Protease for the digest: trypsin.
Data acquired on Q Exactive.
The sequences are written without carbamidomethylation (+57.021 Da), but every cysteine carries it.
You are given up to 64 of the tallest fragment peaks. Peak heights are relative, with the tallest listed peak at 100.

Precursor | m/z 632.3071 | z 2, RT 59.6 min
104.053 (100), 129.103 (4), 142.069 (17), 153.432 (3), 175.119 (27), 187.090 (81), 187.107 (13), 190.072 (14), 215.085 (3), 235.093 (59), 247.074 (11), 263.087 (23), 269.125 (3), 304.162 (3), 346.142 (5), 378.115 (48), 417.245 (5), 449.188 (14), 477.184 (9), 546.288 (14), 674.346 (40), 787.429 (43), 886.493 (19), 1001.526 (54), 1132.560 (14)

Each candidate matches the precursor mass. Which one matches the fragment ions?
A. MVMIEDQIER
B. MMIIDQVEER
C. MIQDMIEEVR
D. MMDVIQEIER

Which one? D, MMDVIQEIER. Counting the matched b and y ions gives 4 for A, 5 for B, 2 for C and 12 for D.

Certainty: 99%
Fragment annotation:
175.119: y1
304.162: y2
417.245: y3
546.288: y4
674.346: y5
787.429: y6
886.493: y7
1001.526: y8
1132.560: y9
263.087: b2
378.115: b3
477.184: b4
235.093: a2
449.188: a4
247.074: MD internal
346.142: MDV internal
104.053: imm M